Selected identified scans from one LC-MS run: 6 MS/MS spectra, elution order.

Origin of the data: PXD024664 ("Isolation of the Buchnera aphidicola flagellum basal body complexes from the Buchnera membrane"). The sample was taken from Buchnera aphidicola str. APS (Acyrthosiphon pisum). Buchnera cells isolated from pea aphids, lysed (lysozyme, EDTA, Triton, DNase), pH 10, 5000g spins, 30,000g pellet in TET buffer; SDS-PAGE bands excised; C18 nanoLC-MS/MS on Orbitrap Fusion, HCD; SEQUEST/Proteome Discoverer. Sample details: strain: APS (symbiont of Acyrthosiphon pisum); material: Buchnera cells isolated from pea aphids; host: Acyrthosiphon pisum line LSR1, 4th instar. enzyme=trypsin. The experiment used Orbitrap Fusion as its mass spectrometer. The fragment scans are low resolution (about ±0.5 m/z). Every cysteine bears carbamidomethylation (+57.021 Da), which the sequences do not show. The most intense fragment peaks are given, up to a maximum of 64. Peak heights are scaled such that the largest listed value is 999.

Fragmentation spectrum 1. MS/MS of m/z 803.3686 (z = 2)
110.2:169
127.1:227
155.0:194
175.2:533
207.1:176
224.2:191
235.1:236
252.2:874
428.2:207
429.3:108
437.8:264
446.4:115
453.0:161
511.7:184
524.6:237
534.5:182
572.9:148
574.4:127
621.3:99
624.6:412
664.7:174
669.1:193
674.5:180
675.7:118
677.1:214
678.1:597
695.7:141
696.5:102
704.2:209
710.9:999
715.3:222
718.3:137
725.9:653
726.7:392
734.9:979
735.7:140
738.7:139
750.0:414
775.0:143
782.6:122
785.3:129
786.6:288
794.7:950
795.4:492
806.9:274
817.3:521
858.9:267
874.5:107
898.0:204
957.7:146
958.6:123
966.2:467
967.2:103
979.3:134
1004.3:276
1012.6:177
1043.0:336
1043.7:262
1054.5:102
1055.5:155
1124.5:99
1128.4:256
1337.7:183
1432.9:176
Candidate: HNPANPNWNDRDR (confidence 0.99)
Assignments: 175.2 y1; 446.4 y3; 678.1 y11++; 734.9 y12++; 252.2 b2; 428.2 y3-H2O; 1054.5 y8-H2O; 1055.5 y8-NH3; 235.1 b2-NH3; 224.2 a2; 794.7 parent-H2O++

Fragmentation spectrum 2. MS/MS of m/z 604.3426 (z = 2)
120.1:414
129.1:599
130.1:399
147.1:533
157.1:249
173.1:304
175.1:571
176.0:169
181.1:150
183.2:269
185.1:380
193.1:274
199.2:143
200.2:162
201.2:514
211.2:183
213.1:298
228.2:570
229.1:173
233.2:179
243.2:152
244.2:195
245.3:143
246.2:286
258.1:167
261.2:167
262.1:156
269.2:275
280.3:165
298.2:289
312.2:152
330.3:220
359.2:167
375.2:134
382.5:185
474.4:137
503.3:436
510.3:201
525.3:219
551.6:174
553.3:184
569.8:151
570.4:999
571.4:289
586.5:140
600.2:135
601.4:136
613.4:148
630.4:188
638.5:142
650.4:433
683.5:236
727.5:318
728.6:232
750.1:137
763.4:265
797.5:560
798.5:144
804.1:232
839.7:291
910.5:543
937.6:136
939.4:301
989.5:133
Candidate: SPIINIPPNSR (confidence 0.99)
Assignments: 175.1 y1; 262.1 y2; 570.4 y5; 683.5 y6; 797.5 y7; 910.5 y8; 185.1 b2; 298.2 b3; 525.3 b5; 638.5 b6; 244.2 y2-H2O; 359.2 y3-NH3; 553.3 y5-NH3; 280.3 b3-H2O; 157.1 a2 or y1-H2O; 571.4 y5 13C; 798.5 y7 13C

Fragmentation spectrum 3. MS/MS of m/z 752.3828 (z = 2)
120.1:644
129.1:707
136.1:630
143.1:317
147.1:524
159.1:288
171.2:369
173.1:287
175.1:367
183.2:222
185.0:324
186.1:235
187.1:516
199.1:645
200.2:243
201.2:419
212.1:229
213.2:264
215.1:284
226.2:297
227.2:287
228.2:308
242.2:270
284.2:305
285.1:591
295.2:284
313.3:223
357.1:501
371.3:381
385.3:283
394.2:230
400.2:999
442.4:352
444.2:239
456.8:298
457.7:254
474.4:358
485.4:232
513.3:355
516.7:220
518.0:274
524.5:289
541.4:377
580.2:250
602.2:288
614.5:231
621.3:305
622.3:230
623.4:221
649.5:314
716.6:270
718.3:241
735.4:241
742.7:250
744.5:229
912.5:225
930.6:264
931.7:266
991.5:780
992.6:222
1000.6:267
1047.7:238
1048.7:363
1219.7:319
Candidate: FHDIPNTVFNATK (confidence 0.90)
Assignments: 147.1 y1; 580.2 y5; 991.5 y9; 1219.7 y11; 285.1 b2; 400.2 b3; 513.3 b4; 129.1 y1-H2O; 485.4 a4; 992.6 y9 13C

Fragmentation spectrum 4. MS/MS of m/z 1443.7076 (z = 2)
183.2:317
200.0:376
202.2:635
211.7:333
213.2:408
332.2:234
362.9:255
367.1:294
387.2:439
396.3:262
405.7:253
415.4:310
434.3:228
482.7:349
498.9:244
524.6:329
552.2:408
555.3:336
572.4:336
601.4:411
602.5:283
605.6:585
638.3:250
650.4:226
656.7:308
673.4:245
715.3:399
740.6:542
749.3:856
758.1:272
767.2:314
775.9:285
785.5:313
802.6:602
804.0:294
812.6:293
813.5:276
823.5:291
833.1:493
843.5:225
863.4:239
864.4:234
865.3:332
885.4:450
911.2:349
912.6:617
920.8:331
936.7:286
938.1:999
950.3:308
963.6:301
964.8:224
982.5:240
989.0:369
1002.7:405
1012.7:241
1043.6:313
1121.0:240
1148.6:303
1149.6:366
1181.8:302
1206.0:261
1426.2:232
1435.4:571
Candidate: SNIQEETPIPLSNSNNHVYFNNNIK (confidence 0.90)
Assignments: 912.6 y7; 1148.6 y9; 833.1 y14++; 938.1 y16++; 202.2 b2; 572.4 b5; 802.6 b7; 1012.7 b9; 555.3 b5-NH3; 673.4 a6

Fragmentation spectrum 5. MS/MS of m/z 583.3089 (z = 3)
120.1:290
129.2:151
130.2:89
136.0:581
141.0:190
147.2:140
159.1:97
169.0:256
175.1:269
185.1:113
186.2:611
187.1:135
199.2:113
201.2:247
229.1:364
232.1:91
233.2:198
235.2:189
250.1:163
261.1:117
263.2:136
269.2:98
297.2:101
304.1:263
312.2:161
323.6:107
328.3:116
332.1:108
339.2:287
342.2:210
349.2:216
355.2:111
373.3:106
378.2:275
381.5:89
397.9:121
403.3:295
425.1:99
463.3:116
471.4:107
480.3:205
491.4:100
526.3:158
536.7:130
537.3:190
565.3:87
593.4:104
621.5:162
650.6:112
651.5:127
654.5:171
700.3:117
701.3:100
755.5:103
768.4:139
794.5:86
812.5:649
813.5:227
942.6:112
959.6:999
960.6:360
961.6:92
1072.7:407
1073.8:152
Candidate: ANYVDIIFGTQTLHR (confidence 0.99)
Assignments: 175.1 y1; 312.2 y2; 526.3 y4; 654.5 y5; 755.5 y6; 812.5 y7; 959.6 y8; 480.3 y8++; 1072.7 y9; 593.4 y10++; 186.2 b2; 349.2 b3; 332.1 b3-NH3; 120.1 imm F; 136.0 imm Y; 813.5 y7 13C; 960.6 y8 13C; 1073.8 y9 13C

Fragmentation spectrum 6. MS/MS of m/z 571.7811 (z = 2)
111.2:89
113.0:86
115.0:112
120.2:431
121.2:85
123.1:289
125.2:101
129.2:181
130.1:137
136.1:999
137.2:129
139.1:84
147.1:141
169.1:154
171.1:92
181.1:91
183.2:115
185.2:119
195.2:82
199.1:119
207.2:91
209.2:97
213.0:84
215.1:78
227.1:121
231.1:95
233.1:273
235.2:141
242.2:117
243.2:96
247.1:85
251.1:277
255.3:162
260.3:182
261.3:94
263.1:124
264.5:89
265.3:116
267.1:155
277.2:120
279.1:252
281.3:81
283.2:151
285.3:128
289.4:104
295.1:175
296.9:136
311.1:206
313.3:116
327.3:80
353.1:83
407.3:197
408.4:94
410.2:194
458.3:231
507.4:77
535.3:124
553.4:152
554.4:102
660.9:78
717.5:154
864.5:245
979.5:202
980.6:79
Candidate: YDFFYFLK (confidence 0.99)
Assignments: 147.1 y1; 260.3 y2; 407.3 y3; 717.5 y5; 864.5 y6; 979.5 y7; 279.1 b2; 242.2 y2-H2O; 553.4 y4-NH3; 251.1 a2; 120.2 imm F; 980.6 y7 13C